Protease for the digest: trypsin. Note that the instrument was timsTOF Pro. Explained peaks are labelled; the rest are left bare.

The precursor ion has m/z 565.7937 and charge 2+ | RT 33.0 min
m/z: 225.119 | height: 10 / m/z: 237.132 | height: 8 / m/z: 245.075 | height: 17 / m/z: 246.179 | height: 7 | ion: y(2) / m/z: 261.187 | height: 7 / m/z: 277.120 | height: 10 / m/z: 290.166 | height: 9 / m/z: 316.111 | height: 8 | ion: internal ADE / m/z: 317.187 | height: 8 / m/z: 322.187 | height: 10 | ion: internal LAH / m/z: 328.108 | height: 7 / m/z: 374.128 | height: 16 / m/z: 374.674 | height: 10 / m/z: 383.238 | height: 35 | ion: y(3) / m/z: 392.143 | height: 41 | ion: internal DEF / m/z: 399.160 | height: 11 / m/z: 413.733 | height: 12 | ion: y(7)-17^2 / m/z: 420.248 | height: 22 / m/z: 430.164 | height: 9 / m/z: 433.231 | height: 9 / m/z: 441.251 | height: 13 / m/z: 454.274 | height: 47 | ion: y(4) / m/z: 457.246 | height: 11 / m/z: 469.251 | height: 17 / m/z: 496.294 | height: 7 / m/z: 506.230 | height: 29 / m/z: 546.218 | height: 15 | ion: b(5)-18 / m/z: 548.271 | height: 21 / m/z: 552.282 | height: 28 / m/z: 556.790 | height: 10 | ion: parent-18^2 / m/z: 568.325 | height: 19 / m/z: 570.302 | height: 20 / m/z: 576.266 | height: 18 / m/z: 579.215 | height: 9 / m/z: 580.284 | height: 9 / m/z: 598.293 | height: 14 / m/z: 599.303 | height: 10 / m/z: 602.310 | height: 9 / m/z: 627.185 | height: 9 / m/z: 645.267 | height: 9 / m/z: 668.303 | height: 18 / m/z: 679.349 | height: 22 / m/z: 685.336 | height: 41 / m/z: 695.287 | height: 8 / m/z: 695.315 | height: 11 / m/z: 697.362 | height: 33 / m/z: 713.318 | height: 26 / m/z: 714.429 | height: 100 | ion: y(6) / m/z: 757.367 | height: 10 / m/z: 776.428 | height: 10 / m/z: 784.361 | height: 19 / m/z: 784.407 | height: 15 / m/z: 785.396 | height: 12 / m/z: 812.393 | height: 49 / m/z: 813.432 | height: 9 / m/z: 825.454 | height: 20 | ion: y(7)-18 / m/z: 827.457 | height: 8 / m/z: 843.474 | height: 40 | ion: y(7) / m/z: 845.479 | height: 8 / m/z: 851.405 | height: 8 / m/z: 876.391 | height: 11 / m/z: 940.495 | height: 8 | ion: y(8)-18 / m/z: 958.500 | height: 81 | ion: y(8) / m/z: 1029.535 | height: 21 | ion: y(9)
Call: TADEFLAHVK (99%)
Modified residues: none
Elemental formula: C51H79N13O16
Explained intensity: 39%
Precursor neutral mass: 1129.573 Da